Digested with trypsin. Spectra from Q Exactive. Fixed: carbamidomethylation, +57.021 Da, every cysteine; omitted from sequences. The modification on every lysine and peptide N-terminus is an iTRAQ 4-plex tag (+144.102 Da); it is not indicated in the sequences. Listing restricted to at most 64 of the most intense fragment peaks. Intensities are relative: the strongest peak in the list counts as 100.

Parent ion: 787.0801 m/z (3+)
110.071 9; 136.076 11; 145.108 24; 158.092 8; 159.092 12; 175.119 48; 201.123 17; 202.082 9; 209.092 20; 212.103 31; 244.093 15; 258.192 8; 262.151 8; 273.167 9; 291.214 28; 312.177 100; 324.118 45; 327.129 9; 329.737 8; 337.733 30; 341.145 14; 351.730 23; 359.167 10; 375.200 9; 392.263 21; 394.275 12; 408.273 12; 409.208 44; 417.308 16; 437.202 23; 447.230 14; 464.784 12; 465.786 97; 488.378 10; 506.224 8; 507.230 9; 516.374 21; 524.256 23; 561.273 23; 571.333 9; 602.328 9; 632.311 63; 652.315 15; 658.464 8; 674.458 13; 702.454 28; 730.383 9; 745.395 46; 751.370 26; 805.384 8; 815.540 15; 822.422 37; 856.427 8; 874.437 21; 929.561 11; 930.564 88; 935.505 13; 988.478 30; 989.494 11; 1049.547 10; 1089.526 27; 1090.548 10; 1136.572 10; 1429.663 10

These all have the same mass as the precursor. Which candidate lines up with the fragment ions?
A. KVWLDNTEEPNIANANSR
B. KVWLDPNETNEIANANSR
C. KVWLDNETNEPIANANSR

Answer: B

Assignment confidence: secure
Fragment annotation: 145.108 is cleaved tag, 158.092 is y_1-NH3, 159.092 is immonium W, 175.119 is y_1, 202.082 is internal-NS, 212.103 is internal-PN, 244.093 is internal-NE, 262.151 is y_2, 327.129 is internal-DPN, 341.145 is internal-PNE, 351.730 is b_3 2+, 359.167 is y_3-NH3, 408.273 is b_4 2+, 417.308 is b_1, 447.230 is y_4, 465.786 is b_5 2+, 488.378 is a_2, 516.374 is b_2, 561.273 is y_5, 571.333 is b_7 2+, 632.311 is y_6, 674.458 is a_3, 702.454 is b_3, 745.395 is y_7, 815.540 is b_4, 856.427 is y_8-H2O, 874.437 is y_8, 930.564 is b_5, 988.478 is y_9, 1049.547 is b_16 2+, 1089.526 is y_10, 1429.663 is y_13